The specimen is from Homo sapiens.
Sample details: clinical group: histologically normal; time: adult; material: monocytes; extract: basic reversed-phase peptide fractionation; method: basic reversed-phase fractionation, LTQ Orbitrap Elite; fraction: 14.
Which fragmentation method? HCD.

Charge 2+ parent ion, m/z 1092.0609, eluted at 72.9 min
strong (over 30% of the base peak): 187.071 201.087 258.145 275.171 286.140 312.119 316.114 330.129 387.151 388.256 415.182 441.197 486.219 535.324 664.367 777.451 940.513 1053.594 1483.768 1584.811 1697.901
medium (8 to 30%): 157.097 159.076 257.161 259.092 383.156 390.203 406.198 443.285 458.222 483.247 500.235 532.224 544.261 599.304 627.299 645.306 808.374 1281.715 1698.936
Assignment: VGEEALTSDDLLYLEFLQK [firm]
Molecular formula: C99H155N21O34
Bond coverage: 14 of 18
Protein match: V-type proton ATPase subunit B, brain isoform (ATP6V1B2, P21281)
Protein positions: 439-457
Organism: Homo sapiens
Stretches of unproven order: V1-G2, S8-D9, D10-L11, Q18-K19
Peak annotations:
y(2): 275.171
y(3): 388.256
y(4): 535.324
y(5): 664.367
y(6): 777.451
y(7): 940.513
y(8): 1053.594
y(10): 1281.715
y(12): 1483.768
y(13): 1584.811
y(14): 1697.901
b(2): 157.097
b(3): 286.140
b(4): 415.182
b(5): 486.219
b(6): 599.304
y(2)-H2O: 257.161
a(3): 258.145
a(5): 458.222
int(GE-CO): 159.076
int(GE): 187.071
int(EA): 201.087
int(EE): 259.092
int(EEA-H2O): 312.119
int(GEE): 316.114
int(EEA): 330.129
int(GEEA): 387.151
int(LEF): 390.203
int(YLE): 406.198